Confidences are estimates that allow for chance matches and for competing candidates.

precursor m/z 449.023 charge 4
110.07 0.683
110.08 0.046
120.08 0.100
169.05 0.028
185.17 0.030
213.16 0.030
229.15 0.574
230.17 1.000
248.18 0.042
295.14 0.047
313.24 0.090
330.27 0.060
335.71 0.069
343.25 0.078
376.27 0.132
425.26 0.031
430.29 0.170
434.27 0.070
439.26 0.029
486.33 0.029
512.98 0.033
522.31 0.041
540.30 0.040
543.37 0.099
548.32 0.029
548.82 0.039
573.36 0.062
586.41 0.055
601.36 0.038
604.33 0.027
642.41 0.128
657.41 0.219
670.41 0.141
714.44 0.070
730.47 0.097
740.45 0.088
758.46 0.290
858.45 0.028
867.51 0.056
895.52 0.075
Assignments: [(229.15, "y_2 +PL"), (586.41, "y_3 +K(+229.16)"), (343.25, "b_1 +(+229.16)-L"), (430.29, "b_2 +S"), (543.37, "b_3 +I"), (657.41, "b_4 +N"), (758.46, "b_5 +T"), (895.52, "b_6 +H"), (540.30, "b_8++ +PS"), (604.33, "b_9++ +Q"), (522.31, "b_10+++ +K(+229.16)"), (740.45, "b_5-H2O"), (439.26, "b_6-H2O++"), (730.47, "a_5"), (486.33, "int QK(+229.16)"), (573.36, "int SQK(+229.16)"), (670.41, "int PSQK(+229.16)"), (110.07, "Imm-H"), (230.17, "whole tag")]
Possible peptides:
#1 (+229.16)-LSINTHPSQK(+229.16)PL 0.99
Mods: a TMT 6/10/11-plex tag on the N-terminus and a TMT 6/10/11-plex tag on K10
Molecular formula: C75[13C]8H139N19[15N]2O22
Share of listed intensity explained: 76%
Cleavages seen: 9 of 11
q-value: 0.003
Precursor neutral mass: 1792.063 Da
Stretches of unproven order: P7-S8, P11-L12

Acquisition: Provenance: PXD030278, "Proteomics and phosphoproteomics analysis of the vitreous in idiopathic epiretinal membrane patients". Derived from Homo sapiens. Cleavage enzyme: trypsin. Fragmentation was carried out by HCD, with Orbitrap Exploris 480 as the instrument.